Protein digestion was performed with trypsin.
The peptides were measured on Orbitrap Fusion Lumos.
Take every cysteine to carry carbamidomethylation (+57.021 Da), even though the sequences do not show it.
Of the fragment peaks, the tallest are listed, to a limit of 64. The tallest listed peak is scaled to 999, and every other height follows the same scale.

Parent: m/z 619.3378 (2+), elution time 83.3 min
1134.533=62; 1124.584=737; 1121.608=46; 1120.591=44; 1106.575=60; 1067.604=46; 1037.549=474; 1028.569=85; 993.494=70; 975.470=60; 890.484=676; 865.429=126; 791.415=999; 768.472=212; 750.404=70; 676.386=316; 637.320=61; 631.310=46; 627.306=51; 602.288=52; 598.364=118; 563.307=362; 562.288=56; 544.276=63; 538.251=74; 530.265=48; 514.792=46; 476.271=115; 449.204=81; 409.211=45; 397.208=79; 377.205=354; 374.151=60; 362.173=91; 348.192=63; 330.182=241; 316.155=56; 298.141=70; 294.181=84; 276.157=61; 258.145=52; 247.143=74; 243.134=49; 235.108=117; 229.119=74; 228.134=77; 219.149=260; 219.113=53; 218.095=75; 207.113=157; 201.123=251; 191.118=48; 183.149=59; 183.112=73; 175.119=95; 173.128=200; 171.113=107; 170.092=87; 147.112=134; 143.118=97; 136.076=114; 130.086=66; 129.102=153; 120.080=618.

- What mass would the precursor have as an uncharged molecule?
  1236.661 Da, from (m/z − 1.00728) × 2.

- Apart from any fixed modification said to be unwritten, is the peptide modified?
  No modifications to list.

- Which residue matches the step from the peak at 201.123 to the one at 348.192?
  Difference 147.069, in line with phenylalanine (F) (residue mass 147.068).

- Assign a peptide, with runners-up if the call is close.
  ISFVDLSVTEK [very high]

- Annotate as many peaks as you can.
  y7 (791.415) | y10 (1124.584) | y8 (890.484) | Imm-F (120.080) | y9 (1037.549) | y5 (563.307) | y3 (377.205) | y6 (676.386) | int. FV-CO (219.149) | b2 (201.123) | b3-H2O (330.182) | a2 (173.128) | int. SF-CO (207.113) | y1-H2O (129.102) | y1 (147.112) | int. SF (235.108) | y4 (476.271) | int. FVD (362.173) | int. SFVD (449.204) | int. DL (229.119) | int. FV (247.143) | b2-H2O (183.112) | y1-NH3 (130.086) | b5-H2O (544.276) | b3 (348.192) | y2 (276.157) | y10-H2O (1106.575) | b5 (562.288) | y2-H2O (258.145)

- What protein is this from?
  Uncharacterized protein (g.6704, A0A1B6GNK0, Cuerna arida), residues 11 to 21.

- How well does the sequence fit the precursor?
  The calculated m/z comes out at 619.3374, for an error of +0.7 ppm.